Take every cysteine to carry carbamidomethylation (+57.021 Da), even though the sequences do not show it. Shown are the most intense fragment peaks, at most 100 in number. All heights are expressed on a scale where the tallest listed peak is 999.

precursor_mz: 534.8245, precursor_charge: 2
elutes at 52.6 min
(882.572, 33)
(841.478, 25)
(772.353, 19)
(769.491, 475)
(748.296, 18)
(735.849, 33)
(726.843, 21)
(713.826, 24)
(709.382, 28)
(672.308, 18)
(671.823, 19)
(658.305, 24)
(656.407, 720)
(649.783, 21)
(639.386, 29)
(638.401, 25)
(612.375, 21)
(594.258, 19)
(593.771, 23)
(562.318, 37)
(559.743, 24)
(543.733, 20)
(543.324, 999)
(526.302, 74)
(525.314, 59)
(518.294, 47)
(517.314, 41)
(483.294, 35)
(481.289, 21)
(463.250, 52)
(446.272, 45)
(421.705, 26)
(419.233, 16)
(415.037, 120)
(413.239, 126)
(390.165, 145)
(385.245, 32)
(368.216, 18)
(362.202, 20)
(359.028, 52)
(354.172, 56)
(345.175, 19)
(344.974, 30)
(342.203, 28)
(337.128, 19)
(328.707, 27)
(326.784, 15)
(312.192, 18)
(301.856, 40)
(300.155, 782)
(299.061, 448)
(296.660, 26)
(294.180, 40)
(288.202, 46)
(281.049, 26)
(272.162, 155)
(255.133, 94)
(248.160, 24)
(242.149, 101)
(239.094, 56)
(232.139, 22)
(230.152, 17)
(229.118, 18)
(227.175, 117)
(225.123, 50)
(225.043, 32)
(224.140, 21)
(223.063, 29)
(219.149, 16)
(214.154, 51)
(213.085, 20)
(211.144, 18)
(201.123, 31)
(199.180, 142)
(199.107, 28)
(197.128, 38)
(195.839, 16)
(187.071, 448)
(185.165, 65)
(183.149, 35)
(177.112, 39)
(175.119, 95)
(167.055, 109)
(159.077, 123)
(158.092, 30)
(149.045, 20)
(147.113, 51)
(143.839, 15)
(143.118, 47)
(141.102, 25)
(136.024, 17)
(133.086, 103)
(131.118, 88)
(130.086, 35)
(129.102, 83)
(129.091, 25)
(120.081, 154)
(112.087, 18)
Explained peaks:
mz,ion
175.119,y1 +R
232.139,y2 +G
446.272,y4 +TL
543.324,y5 +P
272.162,y5 2+
656.407,y6 +L
328.707,y6 2+
769.491,y7 +I
385.245,y7 2+
882.572,y8 +L
187.071,b2 +DA
300.155,b3 +L
413.239,b4 +I
158.092,y1-NH3
525.314,y5-H2O
638.401,y6-H2O
639.386,y6-NH3
159.077,a2
183.149,internal LP-CO
199.107,internal PT
199.180,internal LI-CO
211.144,internal LP
227.175,internal LI
294.180,internal LPT-H2O
312.192,internal LPT
112.087,R-NH3 immonium
First choice: DALILPTLGR [99%]
Mods: none
Monoisotopic mass: 1067.6339 Da
Intensity explained: 58%
Bonds covered: 7 of 9
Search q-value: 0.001
Order not fixed by the main ion series: D1-A2, T7-L8

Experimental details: The protein sample was treated with trypsin for digestion. Instrument: Q Exactive; fragmentation: HCD.